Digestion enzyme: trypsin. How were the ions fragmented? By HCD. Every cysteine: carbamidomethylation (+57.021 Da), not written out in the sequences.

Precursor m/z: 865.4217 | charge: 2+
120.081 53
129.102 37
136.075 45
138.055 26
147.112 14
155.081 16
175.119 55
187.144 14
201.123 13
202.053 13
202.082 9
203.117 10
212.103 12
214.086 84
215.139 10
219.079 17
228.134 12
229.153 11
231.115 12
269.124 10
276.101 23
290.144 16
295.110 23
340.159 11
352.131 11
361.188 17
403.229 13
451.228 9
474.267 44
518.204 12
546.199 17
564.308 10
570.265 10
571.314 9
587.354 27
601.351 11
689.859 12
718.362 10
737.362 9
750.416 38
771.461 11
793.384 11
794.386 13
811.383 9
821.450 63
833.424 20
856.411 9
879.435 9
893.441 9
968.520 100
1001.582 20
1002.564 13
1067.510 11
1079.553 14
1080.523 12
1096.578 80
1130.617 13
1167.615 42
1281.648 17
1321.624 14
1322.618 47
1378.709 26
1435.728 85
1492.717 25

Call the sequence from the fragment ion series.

The 2+ precursor ion, m/z 865.4217, has neutral mass 1728.829 Da.

The y-ion series, read from the C-terminus, with a start of 19.018 (water plus a proton):
y1 175.119: +156.101 = R
y2 290.144: +115.025 = D
y3 403.229: +113.085 = L/I
y4 474.267: +71.038 = A
y5 587.354: +113.087 = L/I
y6 750.416: +163.062 = Y
y7 821.450: +71.034 = A
y8 968.520: +147.070 = F
y9 1096.578: +128.058 = Q
y10 1167.615: +71.037 = A
y11 1281.648: +114.033 = N
y12 1378.709: +97.061 = P
y13 1435.728: +57.019 = G
What remains between the final y ion and the whole peptide (MH+)? 294.11 = tentatively F + M(+15.99), or M + Y, order unknown

b ions, from the N-terminus, starting at a proton (1.007):
b2 295.110: +294.103 = tentatively F + M(+15.99), or M + Y, order unknown
b3 352.131: +57.021 = G

Together the steps give [gap 294.103]GPNAQFAYLALDR, with each open stretch written as its mass. I and L are not distinguished.

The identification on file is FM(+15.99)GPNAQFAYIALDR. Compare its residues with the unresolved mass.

The gap of 294.103 is FM(+15.99), calculated 294.104.
Total: 1728.829 Da calculated, 1728.829 Da from the precursor.

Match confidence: 99%
Peaks accounted for: 968.520 [y8], 1435.728 [y13], 1096.578 [y9], 821.450 [y7], 175.119 [y1], 120.081 [imm(F)], 136.075 [imm(Y)], 474.267 [y4], 1167.615 [y10], 750.416 [y6], 587.354 [y5], 1378.709 [y12], 295.110 [b2], 833.424 [parent-CH4SO(2+)], 546.199 [b5-NH3], 1281.648 [y11], 290.144 [y2], 155.081 [internal GP], 1079.553 [y9-NH3], 403.229 [y3], 231.115 [b2-CH4SO], 212.103 [internal PN], 689.859 [y12(2+)], 340.159 [internal GPNA], 352.131 [b3], 570.265 [b6-CH4SO], 269.124 [internal GPN], 718.362 [y13(2+)], 856.411 [parent-H2O(2+)]